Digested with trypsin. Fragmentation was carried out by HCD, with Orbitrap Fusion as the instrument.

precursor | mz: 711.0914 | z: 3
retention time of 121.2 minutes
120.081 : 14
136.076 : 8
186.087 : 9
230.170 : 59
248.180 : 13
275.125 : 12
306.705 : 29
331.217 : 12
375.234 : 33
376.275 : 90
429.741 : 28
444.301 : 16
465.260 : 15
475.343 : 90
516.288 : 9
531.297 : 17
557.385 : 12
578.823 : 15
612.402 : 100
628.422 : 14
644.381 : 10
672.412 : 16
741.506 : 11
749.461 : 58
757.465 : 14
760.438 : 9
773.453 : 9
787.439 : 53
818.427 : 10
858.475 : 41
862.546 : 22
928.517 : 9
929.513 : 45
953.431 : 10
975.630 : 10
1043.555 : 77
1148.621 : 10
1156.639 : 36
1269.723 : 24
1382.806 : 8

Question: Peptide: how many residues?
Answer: It has 15 residues.

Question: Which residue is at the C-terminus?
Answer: K = lysine.

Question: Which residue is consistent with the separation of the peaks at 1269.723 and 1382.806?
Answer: Taking the difference yields 113.083, in agreement with leucine or isoleucine (L/I), residue mass 113.084.

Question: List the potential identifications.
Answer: [TMT6plex]-TILDDAANLLIHHVK[TMT6plex] (prob. 0.99)

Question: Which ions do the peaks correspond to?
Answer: 612.402: y3; 475.343: y2; 376.275: y1; 1043.555: b8; 230.170: whole tag; 749.461: y4; 787.439: b5; 929.513: b7; 858.475: b6; 1156.639: b9; 375.234: y4^2+; 306.705: y3^2+; 1269.723: b10; 862.546: y5; 444.301: b2; 672.412: b4; 331.217: b1; 557.385: b3; 275.125: int HH; 975.630: y6; 760.438: b12^2+; 186.087: int AN; 1382.806: b11

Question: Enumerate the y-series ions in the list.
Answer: y1, y2, y3, y4, y5 and y6.

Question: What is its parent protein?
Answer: Paired amphipathic helix protein Sin3a (Sin3A, A0A0B4K765), residues 1270 to 1284 (not unique: other genes encoding it, 5).

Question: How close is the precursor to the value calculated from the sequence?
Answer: Against the calculated m/z of 711.0928, the error is -2.0 ppm.